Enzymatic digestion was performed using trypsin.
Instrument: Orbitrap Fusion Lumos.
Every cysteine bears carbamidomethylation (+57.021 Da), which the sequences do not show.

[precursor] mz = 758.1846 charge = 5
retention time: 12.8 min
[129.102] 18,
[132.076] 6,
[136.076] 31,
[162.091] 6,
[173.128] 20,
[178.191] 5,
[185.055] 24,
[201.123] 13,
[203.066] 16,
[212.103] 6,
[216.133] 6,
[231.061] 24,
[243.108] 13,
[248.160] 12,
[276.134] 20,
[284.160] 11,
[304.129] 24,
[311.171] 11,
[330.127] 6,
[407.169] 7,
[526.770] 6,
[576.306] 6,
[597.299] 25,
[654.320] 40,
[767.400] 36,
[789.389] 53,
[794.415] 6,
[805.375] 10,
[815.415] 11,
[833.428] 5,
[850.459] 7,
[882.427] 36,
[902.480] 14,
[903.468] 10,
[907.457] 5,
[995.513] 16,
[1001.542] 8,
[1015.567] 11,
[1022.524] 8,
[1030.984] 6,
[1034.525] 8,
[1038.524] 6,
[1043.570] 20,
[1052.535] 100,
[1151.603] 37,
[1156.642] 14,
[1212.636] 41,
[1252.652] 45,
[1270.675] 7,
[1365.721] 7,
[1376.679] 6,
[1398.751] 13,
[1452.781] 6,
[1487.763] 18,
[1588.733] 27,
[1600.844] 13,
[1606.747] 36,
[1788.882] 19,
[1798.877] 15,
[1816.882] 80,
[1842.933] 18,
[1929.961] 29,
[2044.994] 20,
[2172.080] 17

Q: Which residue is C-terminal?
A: K (lysine).

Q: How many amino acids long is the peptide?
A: 36 residues.

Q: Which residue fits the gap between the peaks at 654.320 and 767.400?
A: Here the gap is 113.080, a match for leucine or isoleucine (L/I) with its residue mass of 113.084.

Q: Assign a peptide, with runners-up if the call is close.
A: DDVDNSKPGPSRPGPSPLINQYSLTVGLDLGPHDTK (0.99)

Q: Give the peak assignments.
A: 129.102 y1-H2O, 136.076 immonium Y, 173.128 int. SL-CO, 201.123 int. SL, 203.066 a2, 216.133 int. SK, 231.061 b2, 243.108 int. NQ, 248.160 y2, 330.127 b3, 407.169 int. GPHD, 526.770 y10++, 576.306 y11++, 597.299 y5, 654.320 y6, 767.400 y7, 882.427 y8, 995.513 y9, 1034.525 y10-H2O, 1052.535 y10, 1151.603 y11, 1252.652 y12, 1365.721 y13, 1452.781 y14, 1588.733 b16-H2O, 1606.747 b16, 1788.882 a18, 1798.877 b18-H2O, 1816.882 b18, 1929.961 b19, 2172.080 b21

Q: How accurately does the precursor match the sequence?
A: The m/z should be 758.1845 in theory, so the error is +0.2 ppm.

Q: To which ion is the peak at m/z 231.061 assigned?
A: The ion observed at m/z 231.061 is b2. It represents the first 2 residues (DD), charge 1+.